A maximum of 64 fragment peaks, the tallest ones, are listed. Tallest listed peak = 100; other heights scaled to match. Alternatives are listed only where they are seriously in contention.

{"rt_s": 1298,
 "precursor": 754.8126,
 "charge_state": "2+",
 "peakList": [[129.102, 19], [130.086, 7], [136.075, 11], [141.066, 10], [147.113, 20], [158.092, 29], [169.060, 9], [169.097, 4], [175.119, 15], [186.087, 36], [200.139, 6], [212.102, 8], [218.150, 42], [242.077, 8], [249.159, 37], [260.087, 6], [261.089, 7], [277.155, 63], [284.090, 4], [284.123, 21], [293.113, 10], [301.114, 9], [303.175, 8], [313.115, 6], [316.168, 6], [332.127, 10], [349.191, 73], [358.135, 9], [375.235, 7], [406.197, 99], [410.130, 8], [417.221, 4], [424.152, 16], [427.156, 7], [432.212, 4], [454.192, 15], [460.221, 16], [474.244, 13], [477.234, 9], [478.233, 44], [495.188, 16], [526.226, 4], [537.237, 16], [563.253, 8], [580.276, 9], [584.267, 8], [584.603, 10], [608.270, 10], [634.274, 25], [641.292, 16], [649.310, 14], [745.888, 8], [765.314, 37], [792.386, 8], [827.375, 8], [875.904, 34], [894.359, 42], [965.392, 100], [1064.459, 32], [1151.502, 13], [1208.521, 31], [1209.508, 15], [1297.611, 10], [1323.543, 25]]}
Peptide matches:
1. NADGSVAEMC[+57.0215]GNGAR (99%)
Mods: carbamidomethylation on C10 | Elemental formula: C56H93N21O24S2 | Precursor error: -2.5 ppm | Cleavages seen: 12 of 14 | From protein: Diaminopimelate epimerase (dapF, Q0RDX7) | Position in protein: 78-92 | Order not fixed by the main ion series: N1-A2, G13-A14
Fragment assignments:
y1: 175.119
y3: 303.175
y4: 417.221
y5: 474.244
y6: 634.274
y7: 765.314
y8: 894.359
y9: 965.392
y10: 1064.459
y11: 1151.502
y12: 1208.521
y13: 1323.543
b2: 186.087
b3: 301.114
b4: 358.135
b2-NH3: 169.060
b3-NH3: 284.090
b5-H2O: 427.156
b6-H2O: 526.226
a2: 158.092
internal DGS-H2O: 242.077
internal DGS: 260.087
internal AEM: 332.127

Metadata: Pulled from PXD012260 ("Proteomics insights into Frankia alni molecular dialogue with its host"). Sample origin: Frankia alni ACN14a. Proteomic profiling of the nitrogen-fixing actinobacterium Frankia alni ACN14a to define proteins involved in its molecular dialogue with its actinorhizal plant host. Recorded for this sample: strain: ACN14a. The protease here was trypsin. The spectra were recorded on Q Exactive.